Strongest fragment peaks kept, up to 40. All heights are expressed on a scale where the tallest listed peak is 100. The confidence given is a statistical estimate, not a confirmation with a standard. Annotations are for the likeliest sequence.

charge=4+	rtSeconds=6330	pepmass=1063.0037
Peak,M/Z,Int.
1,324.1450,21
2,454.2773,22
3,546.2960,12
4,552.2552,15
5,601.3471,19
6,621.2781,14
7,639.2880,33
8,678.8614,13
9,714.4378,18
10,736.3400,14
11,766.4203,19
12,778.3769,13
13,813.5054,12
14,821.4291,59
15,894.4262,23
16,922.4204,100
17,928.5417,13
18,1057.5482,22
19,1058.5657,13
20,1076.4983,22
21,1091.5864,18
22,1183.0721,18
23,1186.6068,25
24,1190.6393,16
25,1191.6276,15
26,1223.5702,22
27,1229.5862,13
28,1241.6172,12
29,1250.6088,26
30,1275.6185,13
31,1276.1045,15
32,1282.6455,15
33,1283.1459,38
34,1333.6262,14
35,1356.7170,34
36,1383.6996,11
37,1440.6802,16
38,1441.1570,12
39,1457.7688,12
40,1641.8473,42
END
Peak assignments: y4 (454.2773), y5 (601.3471), y6 (714.4378), y7 (813.5054), y8 (928.5417), y10 (1186.6068), y12 (1356.7170), y12++ (678.8614), y13 (1457.7688), y15 (1641.8473), y15++ (821.4291), y21++ (1183.0721), y23++ (1275.6185), b2 (324.1450), b4 (552.2552), b5 (639.2880), b6 (736.3400), b7 (922.4204), b9 (1076.4983), b10 (1223.5702), b5-H2O (621.2781), a7 (894.4262)
Best candidate: HWLDSPWPGFFTLDGQPRSMTC(+47.98)PSTGLEEDVLFHIGK (0.80)
Observed mass: 4247.986 Da

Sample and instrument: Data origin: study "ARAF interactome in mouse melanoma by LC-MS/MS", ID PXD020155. Species of origin: Mus musculus. Sample conditions: strain: NRAS-mutated mouse melanoma cells; material: cultured melanoma cells; medium: HAM F-12 with 10% fetal bovine serum; extract: anti-ARAF immunoprecipitation, on-bead tryptic digest. For digestion, trypsin was used. Spectra from Q Exactive HF-X, fragmentation method HCD.